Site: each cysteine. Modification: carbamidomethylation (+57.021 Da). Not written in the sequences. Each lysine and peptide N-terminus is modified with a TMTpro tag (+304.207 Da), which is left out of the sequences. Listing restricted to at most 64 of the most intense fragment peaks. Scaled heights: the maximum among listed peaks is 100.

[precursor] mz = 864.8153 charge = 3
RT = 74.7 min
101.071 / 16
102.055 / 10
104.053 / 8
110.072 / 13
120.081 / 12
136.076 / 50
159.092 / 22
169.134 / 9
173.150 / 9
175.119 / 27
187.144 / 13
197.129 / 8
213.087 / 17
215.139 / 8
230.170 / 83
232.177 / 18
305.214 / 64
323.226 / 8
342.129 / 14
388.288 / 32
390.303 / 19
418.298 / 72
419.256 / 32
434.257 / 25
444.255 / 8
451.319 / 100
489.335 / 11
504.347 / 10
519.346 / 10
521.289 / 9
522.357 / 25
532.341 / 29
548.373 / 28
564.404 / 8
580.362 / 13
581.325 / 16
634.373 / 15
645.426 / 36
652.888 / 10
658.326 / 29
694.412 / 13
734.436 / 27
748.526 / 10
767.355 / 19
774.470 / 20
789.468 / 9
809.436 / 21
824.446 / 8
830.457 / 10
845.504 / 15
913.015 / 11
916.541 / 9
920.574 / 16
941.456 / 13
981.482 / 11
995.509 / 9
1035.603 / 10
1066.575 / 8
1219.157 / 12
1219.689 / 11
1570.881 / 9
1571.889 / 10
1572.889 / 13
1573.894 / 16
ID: NLIEAAEQDYEKEK (99%)
Modifications: only the fixed ones
Formula: C96[13C]21H189N21[15N]6O37
Theoretical neutral mass: 2591.4264 Da
Error: -0.9 ppm
Intensity explained: 33%
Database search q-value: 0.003
Peak assignments: y1 (451.319); y2 (580.362); y5++ (652.888); b1 (419.256); b2 (532.341); b3 (645.426); b4 (774.470); b5 (845.504); b6 (916.541); a2 (504.347); imm(Q) (101.071); imm(E) (102.055); imm(Y) (136.076); whole tag (305.214)

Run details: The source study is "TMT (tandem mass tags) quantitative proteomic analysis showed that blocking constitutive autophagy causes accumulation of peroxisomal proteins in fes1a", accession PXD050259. Organism: Arabidopsis thaliana. Sample conditions: material: seedlings; medium: MS solid medium. The proteins were cleaved with trypsin. Mass spectrometer: Q Exactive HF. Fragmentation method: HCD.